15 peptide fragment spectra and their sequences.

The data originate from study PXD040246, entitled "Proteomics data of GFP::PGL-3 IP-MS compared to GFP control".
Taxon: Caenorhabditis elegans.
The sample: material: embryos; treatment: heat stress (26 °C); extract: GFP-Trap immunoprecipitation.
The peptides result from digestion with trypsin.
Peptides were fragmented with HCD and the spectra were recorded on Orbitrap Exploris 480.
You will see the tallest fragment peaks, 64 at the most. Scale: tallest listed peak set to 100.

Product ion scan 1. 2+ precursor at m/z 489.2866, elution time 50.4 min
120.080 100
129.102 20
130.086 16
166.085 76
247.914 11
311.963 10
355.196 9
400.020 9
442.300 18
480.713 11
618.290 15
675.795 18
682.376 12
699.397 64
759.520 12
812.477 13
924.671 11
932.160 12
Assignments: 166.085 y1, 442.300 b4, 699.397 b6, 812.477 b7, 682.376 b6-17, 120.080 Imm-F
Putative peptide: KTIVQEIF - fairly high
Species: Caenorhabditis elegans; Measured neutral mass: 976.559 Da; Order taken from the database: K1-V4, Q5-E6

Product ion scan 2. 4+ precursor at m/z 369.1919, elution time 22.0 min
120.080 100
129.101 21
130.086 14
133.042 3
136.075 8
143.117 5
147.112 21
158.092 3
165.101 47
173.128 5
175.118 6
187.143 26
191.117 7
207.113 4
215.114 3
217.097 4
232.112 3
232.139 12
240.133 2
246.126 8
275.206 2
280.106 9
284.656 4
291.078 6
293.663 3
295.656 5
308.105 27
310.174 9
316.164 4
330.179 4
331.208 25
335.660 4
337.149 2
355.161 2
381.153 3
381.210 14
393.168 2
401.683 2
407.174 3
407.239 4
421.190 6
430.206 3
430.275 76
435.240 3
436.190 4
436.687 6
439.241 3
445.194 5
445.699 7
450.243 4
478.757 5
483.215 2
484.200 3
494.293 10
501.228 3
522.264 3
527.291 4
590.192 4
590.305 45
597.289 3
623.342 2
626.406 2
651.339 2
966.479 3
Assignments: 147.112 y1, 275.206 y2, 626.406 y5, 435.240 y7(2+), 478.757 y8(2+), 527.291 y9(2+), 308.105 b2, 421.190 b3, 129.101 y1-18, 130.086 y1-17, 484.200 b8-18(2+), 280.106 a2, 381.153 internal-NEH, 120.080 Imm-F, 133.042 Imm-C(cam)
Putative peptide: FC[Carbamidomethyl]LPSNEHTLKK - high
Species: Caenorhabditis elegans; Measured neutral mass: 1472.738 Da; Order taken from the database: F1-C2, N6-E7, H8-L10

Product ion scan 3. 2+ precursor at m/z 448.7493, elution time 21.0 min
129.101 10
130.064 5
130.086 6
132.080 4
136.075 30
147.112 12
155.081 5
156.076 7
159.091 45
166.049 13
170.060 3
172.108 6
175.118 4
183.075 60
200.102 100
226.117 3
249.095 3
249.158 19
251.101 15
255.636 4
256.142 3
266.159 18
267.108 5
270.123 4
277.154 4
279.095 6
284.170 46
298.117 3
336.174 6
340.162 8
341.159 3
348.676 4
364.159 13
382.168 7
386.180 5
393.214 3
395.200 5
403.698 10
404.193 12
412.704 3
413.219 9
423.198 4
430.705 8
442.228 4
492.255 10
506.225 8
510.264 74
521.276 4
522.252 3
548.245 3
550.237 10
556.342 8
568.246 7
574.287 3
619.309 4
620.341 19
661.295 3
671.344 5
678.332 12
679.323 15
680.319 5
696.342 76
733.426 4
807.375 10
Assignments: 147.112 y1, 393.214 y3, 521.276 y4, 620.341 y5, 733.426 y6, 277.154 b2, 129.101 y1-18, 130.086 y1-17, 556.342 y5-64, 249.158 a2, 136.075 Imm-Y
Putative peptide: YLVQM[Oxidation]VK - fairly high
Species: Caenorhabditis elegans; Measured neutral mass: 895.484 Da; Order taken from the database: M5-V6

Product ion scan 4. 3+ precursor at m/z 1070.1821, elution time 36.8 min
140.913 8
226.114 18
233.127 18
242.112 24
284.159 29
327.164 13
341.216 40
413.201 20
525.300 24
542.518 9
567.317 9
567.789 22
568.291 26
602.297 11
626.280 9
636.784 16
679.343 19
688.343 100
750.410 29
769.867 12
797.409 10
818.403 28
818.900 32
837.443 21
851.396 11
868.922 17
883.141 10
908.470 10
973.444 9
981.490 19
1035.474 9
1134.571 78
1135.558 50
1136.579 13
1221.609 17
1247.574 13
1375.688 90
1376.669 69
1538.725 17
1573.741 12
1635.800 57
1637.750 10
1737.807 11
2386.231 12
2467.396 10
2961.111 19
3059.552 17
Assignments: 341.216 y3, 525.300 y5, 750.410 y7, 837.443 y8, 908.470 y9, 1134.571 y11, 567.789 y11(2+), 1221.609 y12, 1375.688 y14, 688.343 y14(2+), 1538.725 y15, 769.867 y15(2+), 1635.800 y16, 818.403 y16(2+), 868.922 y17(2+), 981.490 y19(2+), 1247.574 b13, 1573.741 b16, 602.297 y12-18(2+), 679.343 y14-18(2+), 284.159 b3-18, 567.317 b6-18, 797.409 b8-18, 242.112 internal-PGS, 327.164 internal-PQT, 413.201 internal-PSVE, 568.291 y11(2+) isotope, 818.900 y16(2+) isotope
Putative peptide: STLPSVETSSGNSPQTPYPGSPEASPQPSPPK - fairly high
Species: Caenorhabditis elegans; Measured neutral mass: 3207.524 Da; Order taken from the database: S1-S13, P14-Q15, P19-G20, P22-E23, P26-Q27, P28-S29, P30-K32

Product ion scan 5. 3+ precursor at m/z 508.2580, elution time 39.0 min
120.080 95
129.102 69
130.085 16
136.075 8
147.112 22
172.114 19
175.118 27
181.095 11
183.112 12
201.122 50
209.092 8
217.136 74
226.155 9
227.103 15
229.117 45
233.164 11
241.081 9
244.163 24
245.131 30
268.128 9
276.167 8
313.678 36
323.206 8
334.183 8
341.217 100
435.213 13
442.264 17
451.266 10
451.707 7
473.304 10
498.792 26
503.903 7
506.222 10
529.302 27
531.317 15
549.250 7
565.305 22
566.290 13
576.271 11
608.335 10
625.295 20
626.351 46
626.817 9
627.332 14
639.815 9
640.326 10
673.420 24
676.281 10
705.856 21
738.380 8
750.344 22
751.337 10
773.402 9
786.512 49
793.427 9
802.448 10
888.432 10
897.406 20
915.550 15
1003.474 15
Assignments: 147.112 y1, 244.163 y2, 341.217 y3, 442.264 y4, 529.302 y5, 626.351 y6, 313.678 y6(2+), 888.432 y8, 1003.474 y9, 566.290 y10(2+), 639.815 y11(2+), 245.131 b2, 750.344 b6, 897.406 b7, 129.102 y1-18, 130.085 y1-17, 226.155 y2-18, 323.206 y3-18, 608.335 y6-18, 217.136 a2, 276.167 internal-FK, 506.222 internal-FKDD, 120.080 Imm-F
Putative peptide: MLFKDDFPSTPPK - high
Species: Caenorhabditis elegans; Measured neutral mass: 1521.752 Da; Order taken from the database: M1-L2

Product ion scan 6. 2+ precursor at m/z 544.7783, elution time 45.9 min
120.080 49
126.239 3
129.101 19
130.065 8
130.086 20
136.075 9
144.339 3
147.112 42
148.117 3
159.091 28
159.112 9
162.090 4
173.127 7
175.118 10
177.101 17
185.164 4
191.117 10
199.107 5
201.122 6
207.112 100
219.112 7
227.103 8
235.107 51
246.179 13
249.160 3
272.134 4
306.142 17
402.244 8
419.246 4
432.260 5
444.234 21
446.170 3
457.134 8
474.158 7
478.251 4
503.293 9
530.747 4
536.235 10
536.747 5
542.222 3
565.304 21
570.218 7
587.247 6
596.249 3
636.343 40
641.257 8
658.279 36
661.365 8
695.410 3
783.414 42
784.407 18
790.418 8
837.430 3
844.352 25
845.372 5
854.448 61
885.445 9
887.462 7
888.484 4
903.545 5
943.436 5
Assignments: 175.118 y1, 402.244 y3, 565.304 y4, 636.343 y5, 783.414 y6, 854.448 y7, 235.107 b2, 306.142 b3, 272.134 y2-17, 207.112 a2, 191.117 internal-FA-28, 219.112 internal-FA, 120.080 Imm-F, 136.075 Imm-Y
Putative peptide: SFAFAYLNR - high
Species: Caenorhabditis elegans; Measured neutral mass: 1087.542 Da; Order taken from the database: S1-F2, L7-N8

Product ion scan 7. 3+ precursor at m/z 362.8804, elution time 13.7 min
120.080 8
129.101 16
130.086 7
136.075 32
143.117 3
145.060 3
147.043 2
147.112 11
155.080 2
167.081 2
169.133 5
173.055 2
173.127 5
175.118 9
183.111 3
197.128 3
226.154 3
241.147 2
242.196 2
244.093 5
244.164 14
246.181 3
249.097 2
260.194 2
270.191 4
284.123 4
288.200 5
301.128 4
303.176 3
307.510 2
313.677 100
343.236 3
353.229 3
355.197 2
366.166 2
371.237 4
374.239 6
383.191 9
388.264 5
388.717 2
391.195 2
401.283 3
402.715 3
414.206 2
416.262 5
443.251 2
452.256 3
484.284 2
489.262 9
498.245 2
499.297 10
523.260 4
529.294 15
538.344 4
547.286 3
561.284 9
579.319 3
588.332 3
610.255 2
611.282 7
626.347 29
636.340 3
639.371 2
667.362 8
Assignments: 147.112 y1, 246.181 y2, 374.239 y4, 489.262 y5, 588.332 y6, 270.191 b2, 371.237 b3, 499.297 b4, 129.101 y1-18, 130.086 y1-17, 353.229 b3-18, 241.147 b4-18(2+), 242.196 a2
Putative peptide: RITQVDGAVK - fairly high
Species: Caenorhabditis elegans; Measured neutral mass: 1085.619 Da; Order taken from the database: R1-I2, G7-A8

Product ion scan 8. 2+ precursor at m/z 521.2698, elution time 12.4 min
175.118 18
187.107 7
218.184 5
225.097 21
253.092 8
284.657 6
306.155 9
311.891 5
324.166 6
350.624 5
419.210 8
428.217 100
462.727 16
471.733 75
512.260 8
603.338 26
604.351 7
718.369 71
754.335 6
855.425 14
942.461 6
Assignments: 175.118 y1, 603.338 y5, 718.369 y6, 855.425 y7, 428.217 y7(2+), 942.461 y8, 471.733 y8(2+), 187.107 b2, 324.166 b3, 754.335 b7, 419.210 y7-18(2+), 462.727 y8-18(2+), 306.155 b3-18, 512.260 prec-18(2+), 225.097 internal-SH, 253.092 internal-HD
Putative peptide: VSHDSEVLR - high
Species: Caenorhabditis elegans; Measured neutral mass: 1040.525 Da; Order taken from the database: S5-V7

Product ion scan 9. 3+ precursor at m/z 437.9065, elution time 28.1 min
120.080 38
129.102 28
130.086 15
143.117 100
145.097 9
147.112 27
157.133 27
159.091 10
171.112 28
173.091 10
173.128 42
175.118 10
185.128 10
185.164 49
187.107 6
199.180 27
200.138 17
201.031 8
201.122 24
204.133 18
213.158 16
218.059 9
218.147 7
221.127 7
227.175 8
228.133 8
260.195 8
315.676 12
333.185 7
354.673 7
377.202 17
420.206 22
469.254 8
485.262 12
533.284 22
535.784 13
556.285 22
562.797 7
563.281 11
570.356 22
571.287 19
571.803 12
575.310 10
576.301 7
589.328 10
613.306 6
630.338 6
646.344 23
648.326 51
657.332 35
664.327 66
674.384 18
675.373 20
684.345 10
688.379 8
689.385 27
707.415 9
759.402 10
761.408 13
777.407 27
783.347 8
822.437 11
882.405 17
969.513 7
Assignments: 147.112 y1, 260.195 y2, 570.356 y5, 707.415 y6, 822.437 y7, 969.513 y8, 485.262 y8(2+), 535.784 y9(2+), 171.112 b2, 420.206 b8(2+), 129.102 y1-18, 130.086 y1-17, 562.797 y10-17(2+), 143.117 a2, 120.080 Imm-F
Putative peptide: AVATFDHPNVIK - high
Species: Caenorhabditis elegans; Measured neutral mass: 1310.698 Da; Order taken from the database: A1-V2, N9-V10

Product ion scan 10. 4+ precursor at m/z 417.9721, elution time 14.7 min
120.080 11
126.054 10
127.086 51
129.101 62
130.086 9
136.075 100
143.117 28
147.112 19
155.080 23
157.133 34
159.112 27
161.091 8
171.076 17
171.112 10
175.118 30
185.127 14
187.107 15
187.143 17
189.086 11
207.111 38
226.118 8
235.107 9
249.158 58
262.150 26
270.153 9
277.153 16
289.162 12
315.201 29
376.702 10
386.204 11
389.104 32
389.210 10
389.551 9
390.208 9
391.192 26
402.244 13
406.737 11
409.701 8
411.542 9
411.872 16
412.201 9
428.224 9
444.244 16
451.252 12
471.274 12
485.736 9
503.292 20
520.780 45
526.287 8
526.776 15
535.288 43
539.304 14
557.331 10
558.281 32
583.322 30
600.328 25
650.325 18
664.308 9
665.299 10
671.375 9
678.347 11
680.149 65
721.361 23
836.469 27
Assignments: 175.118 y1, 289.162 y2, 402.244 y3, 539.304 y4, 270.153 y4(2+), 836.469 y7, 583.322 y10(2+), 389.210 y10(3+), 451.252 y12(3+), 189.086 a2
Putative peptide: ESTSVSNKPTVHINR - fairly high
Species: Caenorhabditis elegans; Measured neutral mass: 1667.859 Da; Order taken from the database: E1-T3, S4-V5, S6-K8, P9-V11

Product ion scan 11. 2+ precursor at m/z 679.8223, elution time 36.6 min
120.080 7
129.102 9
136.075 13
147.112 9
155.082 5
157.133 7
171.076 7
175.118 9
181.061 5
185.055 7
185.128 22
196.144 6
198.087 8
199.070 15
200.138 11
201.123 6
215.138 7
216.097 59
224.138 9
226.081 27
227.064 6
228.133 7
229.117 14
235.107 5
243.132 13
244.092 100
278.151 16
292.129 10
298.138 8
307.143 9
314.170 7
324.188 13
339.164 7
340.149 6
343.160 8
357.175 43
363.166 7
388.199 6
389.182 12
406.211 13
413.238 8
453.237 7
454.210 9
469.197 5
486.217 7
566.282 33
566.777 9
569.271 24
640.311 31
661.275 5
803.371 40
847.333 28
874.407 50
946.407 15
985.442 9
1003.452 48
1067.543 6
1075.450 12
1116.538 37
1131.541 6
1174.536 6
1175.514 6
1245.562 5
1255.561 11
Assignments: 175.118 y1, 661.275 y4, 847.333 y6, 946.407 y7, 1075.450 y8, 1245.562 y10, 185.128 b2, 413.238 b4, 1003.452 b9-18, 157.133 a2, 136.075 Imm-Y
Putative peptide: IAVEVGEYC[Carbamidomethyl]YR - high
Species: Caenorhabditis elegans; Measured neutral mass: 1357.630 Da; Order taken from the database: G6-E7, Y8-Y10

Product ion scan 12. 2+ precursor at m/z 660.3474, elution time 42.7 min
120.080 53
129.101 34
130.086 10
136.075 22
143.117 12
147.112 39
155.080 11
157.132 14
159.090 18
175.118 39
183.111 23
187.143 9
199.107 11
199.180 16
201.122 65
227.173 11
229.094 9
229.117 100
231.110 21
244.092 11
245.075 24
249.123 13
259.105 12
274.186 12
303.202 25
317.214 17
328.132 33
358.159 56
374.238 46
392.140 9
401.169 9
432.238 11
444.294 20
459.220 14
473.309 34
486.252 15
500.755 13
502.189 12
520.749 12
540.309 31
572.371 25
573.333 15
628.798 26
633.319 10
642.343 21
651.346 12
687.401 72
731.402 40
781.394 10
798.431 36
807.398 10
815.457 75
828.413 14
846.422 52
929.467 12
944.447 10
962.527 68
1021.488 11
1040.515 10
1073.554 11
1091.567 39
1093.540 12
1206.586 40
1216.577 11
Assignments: 147.112 y1, 303.202 y3, 374.238 y4, 473.309 y5, 572.371 y6, 687.401 y7, 815.457 y8, 962.527 y9, 1091.567 y10, 1206.586 y11, 229.117 b2, 358.159 b3, 129.101 y1-18, 130.086 y1-17, 798.431 y8-17, 1073.554 y10-18, 201.122 a2, 244.092 internal-QD, 245.075 internal-DE, 392.140 internal-DEF, 120.080 Imm-F
Putative peptide: LDEFQDVVAGVK - high
Species: Caenorhabditis elegans; Measured neutral mass: 1318.680 Da; Order taken from the database: G10-V11

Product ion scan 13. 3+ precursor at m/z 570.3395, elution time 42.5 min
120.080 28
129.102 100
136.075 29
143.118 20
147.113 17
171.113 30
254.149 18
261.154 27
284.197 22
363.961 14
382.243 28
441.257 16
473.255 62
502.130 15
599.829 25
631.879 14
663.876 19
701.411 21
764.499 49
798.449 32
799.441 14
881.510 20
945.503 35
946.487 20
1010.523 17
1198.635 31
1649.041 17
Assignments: 147.113 y1, 261.154 y2, 701.411 y6, 945.503 y8, 473.255 y8(2+), 1198.635 y11, 599.829 y11(2+), 663.876 y12(2+), 798.449 y15(2+), 171.113 b2, 284.197 b3, 764.499 b8, 129.102 y1-18, 881.510 y8-64, 441.257 y8-64(2+), 143.118 a2, 254.149 internal-PGV, 382.243 internal-VKPG
Putative peptide: IGLVKPGVPM[Oxidation]DIVLNK - high
Species: Caenorhabditis elegans; Measured neutral mass: 1707.997 Da; Order taken from the database: P6-V8, P9-M10, D11-L14

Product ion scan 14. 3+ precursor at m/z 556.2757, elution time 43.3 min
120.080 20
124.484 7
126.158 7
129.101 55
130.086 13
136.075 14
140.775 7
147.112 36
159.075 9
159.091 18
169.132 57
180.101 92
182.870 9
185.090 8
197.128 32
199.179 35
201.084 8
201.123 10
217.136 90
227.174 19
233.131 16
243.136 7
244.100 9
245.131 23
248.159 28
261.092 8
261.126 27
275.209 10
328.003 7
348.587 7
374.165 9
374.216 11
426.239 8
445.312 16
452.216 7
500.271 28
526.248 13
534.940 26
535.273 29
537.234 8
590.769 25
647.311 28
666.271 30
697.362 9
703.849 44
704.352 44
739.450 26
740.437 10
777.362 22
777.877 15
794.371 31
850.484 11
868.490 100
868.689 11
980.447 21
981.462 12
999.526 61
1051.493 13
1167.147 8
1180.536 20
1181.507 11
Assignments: 147.112 y1, 248.159 y2, 537.234 y4, 666.271 y5, 794.371 y6, 980.447 y7, 1051.493 y8, 526.248 y8(2+), 1180.536 y9, 590.769 y9(2+), 647.311 y10(2+), 703.849 y11(2+), 777.362 y12(2+), 261.126 b2, 374.216 b3, 129.101 y1-18, 130.086 y1-17, 180.101 y3-18(2+), 197.128 b2-64, 233.131 a2, 159.091 Imm-W, 704.352 y11(2+) isotope
Putative peptide: LM[Oxidation]LLEAWKEC[Carbamidomethyl]ETK - high
Species: Caenorhabditis elegans; Measured neutral mass: 1665.805 Da; Order taken from the database: C10-E11

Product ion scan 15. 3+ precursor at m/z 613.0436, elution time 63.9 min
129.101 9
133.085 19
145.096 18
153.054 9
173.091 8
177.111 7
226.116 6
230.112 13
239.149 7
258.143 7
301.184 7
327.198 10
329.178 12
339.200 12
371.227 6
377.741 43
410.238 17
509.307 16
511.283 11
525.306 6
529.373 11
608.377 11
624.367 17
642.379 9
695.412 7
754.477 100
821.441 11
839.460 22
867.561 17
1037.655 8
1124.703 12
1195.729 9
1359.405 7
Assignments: 529.373 y5, 754.477 y7, 377.741 y7(2+), 867.561 y8, 1037.655 y10, 1124.703 y11, 1195.729 y12, 173.091 b2, 230.112 b3, 329.178 b4, 642.379 b7, 129.101 y1-18, 410.238 b5-18, 511.283 b6-18, 624.367 b7-18, 695.412 b8-18, 839.460 b10-18, 145.096 a2, 301.184 a4, 226.116 internal-PQ, 258.143 internal-SGI, 327.198 internal-AGVV, 339.200 internal-LPQ, 371.227 internal-SGIL, 509.307 internal-PQLAV, 608.377 internal-PQLAVV
Putative peptide: TAGVVTIASGILPQLAVVK - high
Species: Caenorhabditis elegans; Measured neutral mass: 1836.109 Da; Order taken from the database: T1-A2, V5-I7, G10-I11, P13-Q14, L15-K19